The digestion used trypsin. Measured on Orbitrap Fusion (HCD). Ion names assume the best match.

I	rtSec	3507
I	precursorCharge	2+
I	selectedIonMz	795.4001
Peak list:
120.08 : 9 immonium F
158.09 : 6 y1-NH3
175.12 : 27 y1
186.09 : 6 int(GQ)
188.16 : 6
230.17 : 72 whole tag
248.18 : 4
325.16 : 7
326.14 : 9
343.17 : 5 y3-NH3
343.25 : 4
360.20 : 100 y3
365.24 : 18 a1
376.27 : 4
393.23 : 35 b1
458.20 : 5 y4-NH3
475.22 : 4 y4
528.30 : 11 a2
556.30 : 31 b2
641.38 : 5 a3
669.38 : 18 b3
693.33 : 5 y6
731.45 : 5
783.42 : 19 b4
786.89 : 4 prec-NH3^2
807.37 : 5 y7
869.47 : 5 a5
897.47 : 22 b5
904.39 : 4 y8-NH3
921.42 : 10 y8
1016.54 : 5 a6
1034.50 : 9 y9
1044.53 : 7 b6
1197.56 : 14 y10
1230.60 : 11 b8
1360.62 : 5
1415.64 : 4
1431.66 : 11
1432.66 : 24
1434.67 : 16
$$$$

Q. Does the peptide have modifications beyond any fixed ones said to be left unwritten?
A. Yes. Modification entry: a TMT 6/10/11-plex tag on the N-terminus.

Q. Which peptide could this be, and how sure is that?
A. [TMT6plex]-YYLNNFADGQR
P(correct): 0.99

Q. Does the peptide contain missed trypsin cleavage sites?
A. Zero missed sites.

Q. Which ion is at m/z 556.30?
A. That's b2 at m/z 556.30, in other words the first 2 residues (YY), charge 1+.

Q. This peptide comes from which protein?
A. Phosphatidylinositol-3-phosphatase SAC1 (Sac1, Q9W0I6), residues 481 to 491.

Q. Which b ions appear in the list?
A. b1, b2, b3, b4, b5, b6 and b8.